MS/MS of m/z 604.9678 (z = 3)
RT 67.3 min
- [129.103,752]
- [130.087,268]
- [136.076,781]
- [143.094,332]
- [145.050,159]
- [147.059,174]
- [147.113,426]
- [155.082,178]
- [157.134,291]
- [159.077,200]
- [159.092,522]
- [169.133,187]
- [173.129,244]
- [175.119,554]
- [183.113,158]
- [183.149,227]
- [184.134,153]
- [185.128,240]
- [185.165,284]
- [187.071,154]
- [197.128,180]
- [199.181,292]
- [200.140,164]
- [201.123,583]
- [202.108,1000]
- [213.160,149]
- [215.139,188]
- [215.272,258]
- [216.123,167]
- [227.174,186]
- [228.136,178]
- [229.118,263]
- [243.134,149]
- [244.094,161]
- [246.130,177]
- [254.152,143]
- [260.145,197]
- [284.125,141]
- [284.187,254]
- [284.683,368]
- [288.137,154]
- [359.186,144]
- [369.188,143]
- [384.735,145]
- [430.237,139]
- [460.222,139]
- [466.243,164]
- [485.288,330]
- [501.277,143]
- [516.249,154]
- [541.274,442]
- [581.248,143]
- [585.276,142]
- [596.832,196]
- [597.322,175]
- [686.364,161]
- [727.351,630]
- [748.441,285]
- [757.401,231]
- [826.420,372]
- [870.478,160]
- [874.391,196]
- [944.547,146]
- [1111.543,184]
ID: IC[Propionamide]ATEIDGLVWGEAHK
Confidence: moderate, 70%
Not ruled out: none found
Observed mass: 1811.882 Da
Peak labels:
- [129.103,752] = y1-H2O
- [130.087,268] = y1-NH3
- [136.076,781] = unassigned
- [143.094,332] = unassigned
- [145.050,159] = unassigned
- [147.059,174] = unassigned
- [147.113,426] = y1
- [155.082,178] = unassigned
- [157.134,291] = unassigned
- [159.077,200] = unassigned
- [159.092,522] = imm. W
- [169.133,187] = unassigned
- [173.129,244] = unassigned
- [175.119,554] = unassigned
- [183.113,158] = unassigned
- [183.149,227] = unassigned
- [184.134,153] = unassigned
- [185.128,240] = unassigned
- [185.165,284] = unassigned
- [187.071,154] = unassigned
- [197.128,180] = unassigned
- [199.181,292] = unassigned
- [200.140,164] = unassigned
- [201.123,583] = unassigned
- [202.108,1000] = unassigned
- [213.160,149] = unassigned
- [215.139,188] = unassigned
- [215.272,258] = unassigned
- [216.123,167] = unassigned
- [227.174,186] = unassigned
- [228.136,178] = unassigned
- [229.118,263] = unassigned
- [243.134,149] = unassigned
- [244.094,161] = unassigned
- [246.130,177] = unassigned
- [254.152,143] = unassigned
- [260.145,197] = a2
- [284.125,141] = unassigned
- [284.187,254] = unassigned
- [284.683,368] = unassigned
- [288.137,154] = b2
- [359.186,144] = unassigned
- [369.188,143] = unassigned
- [384.735,145] = unassigned
- [430.237,139] = unassigned
- [460.222,139] = b4
- [466.243,164] = y4-H2O
- [485.288,330] = unassigned
- [501.277,143] = unassigned
- [516.249,154] = unassigned
- [541.274,442] = y5
- [581.248,143] = unassigned
- [585.276,142] = unassigned
- [596.832,196] = unassigned
- [597.322,175] = unassigned
- [686.364,161] = unassigned
- [727.351,630] = y6
- [748.441,285] = unassigned
- [757.401,231] = unassigned
- [826.420,372] = y7
- [870.478,160] = unassigned
- [874.391,196] = b8
- [944.547,146] = unassigned
- [1111.543,184] = y10

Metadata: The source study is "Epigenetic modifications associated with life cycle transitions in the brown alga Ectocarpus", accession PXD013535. Species: Ectocarpus siliculosus. The sample: strain: Ec32; material: histones from isolated nuclei; extract: acid-extracted histones, SDS-PAGE gel band, protease digest. Digestion protease: trypsin. Fragmentation was carried out by HCD, with Q Exactive HF-X as the instrument.